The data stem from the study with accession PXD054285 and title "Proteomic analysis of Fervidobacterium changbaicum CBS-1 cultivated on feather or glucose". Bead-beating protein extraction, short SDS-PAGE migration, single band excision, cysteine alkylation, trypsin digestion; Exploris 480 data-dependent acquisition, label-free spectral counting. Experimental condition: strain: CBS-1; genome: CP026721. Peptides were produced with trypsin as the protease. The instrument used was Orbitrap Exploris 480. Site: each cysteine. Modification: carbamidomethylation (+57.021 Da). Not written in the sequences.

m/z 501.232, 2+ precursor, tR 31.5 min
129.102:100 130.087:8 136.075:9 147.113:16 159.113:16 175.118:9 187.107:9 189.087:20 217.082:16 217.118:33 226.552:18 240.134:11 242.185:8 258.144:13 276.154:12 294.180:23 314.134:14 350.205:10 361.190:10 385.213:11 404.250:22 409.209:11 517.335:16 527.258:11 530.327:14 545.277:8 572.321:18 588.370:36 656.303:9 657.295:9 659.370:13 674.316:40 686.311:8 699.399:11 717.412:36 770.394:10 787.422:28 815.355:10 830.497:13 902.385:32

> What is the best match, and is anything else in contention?
#1 VSENYDFK (secure, 99%)

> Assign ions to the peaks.
y_1-H2O 129.102 | y_1-NH3 130.087 | immonium Y 136.075 | y_1 147.113 | a_2 159.113 | b_2 187.107 | y_2 294.180 | y_3 409.209 | y_5 686.311 | y_6 815.355 | y_7 902.385